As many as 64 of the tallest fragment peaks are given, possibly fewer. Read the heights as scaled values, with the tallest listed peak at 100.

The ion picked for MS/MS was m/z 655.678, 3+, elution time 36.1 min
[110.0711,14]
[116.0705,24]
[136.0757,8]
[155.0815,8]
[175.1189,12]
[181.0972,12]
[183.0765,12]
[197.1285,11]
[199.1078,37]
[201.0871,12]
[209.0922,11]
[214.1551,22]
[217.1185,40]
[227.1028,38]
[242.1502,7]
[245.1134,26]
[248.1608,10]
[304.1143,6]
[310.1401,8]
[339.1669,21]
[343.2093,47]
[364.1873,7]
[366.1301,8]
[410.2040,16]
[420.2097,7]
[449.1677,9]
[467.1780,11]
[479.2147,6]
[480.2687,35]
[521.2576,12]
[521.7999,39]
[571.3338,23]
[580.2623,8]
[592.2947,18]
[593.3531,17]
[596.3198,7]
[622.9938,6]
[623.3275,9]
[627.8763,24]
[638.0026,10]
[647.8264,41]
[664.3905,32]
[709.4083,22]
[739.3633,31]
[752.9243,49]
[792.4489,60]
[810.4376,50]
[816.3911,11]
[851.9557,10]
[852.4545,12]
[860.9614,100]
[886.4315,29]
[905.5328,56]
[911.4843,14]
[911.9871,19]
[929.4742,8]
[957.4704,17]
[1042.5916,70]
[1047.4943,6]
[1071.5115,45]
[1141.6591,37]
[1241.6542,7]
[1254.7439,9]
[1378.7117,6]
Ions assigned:
175.1189	y1+
343.2093	y3+
480.2687	y4+
593.3531	y5+
664.3905	y6+
792.4489	y7+
905.5328	y8+
1042.5916	y9+
521.7999	y9++
1141.6591	y10+
571.3338	y10++
1254.7439	y11+
627.8763	y11++
709.4083	y12++
752.9243	y13++
810.4376	y14++
860.9614	y15++
911.4843	y16++
245.1134	b2+
851.9557	y15-H2O++
852.4545	y15-NH3++
227.1028	b2-H2O+
116.0705	a1+
217.1185	a2+
214.1551	int(LQ-CO)
242.1502	int(LQ)
304.1143	int(TDS)
364.1873	int(SYI)
366.1301	int(DSY)
467.1780	int(TDSY)
479.2147	int(DSYI)
110.0711	imm(H)
136.0757	imm(Y)
911.9871	y16++ isotope
Possible sequences:
  (+42.01)-TTTDSYIVHLQAIHPAR, probability 85%
Intensity explained: 68%
Bonds covered: 15 of 16
Measured neutral mass: 1964.012 Da
Residues whose order the peaks leave open: P15-A16

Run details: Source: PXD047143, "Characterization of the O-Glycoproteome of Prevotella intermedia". The biological material was derived from Prevotella intermedia ATCC 25611 = DSM 20706. Cells lysed and fractionated; SDS-PAGE into 12 gel segments, in-gel trypsin digestion; Dionex UHPLC with Orbitrap Fusion Lumos, FAIMS, HCD/CID/ETD/EThcD. Experimental condition: strain: ATCC 25611. Proteins were subjected to digestion with trypsin. Tandem mass spectra were obtained on Orbitrap Fusion Lumos by means of HCD fragmentation.